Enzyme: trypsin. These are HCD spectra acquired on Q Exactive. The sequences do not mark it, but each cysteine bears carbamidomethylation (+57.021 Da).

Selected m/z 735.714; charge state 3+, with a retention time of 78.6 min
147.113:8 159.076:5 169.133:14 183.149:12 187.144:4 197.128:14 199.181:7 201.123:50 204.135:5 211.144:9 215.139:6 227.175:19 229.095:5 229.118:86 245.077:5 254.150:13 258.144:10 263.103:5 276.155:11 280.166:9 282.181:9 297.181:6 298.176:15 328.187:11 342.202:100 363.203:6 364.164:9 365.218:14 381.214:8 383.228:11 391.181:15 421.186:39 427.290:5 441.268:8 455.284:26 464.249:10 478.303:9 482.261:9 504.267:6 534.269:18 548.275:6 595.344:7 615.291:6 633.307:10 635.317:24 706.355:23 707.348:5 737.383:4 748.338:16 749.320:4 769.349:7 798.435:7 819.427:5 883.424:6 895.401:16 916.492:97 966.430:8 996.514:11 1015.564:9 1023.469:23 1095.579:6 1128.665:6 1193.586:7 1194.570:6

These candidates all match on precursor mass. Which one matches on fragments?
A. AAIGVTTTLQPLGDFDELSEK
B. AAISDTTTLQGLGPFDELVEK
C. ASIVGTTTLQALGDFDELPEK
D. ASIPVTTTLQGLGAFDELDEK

Answer D: ASIPVTTTLQGLGAFDELDEK. The counts of b and y ions that match are 2 for A, 2 for B, 3 for C and 10 for D.

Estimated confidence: high
Fragment matches: {"y1": 147.113, "b2": 159.076, "b3-18": 254.150, "y2-18": 258.144, "y2": 276.155, "y3": 391.181, "y4": 504.267, "y5-18": 615.291, "y5": 633.307, "y6": 748.338, "y7": 895.401, "y8": 966.430, "y9": 1023.469}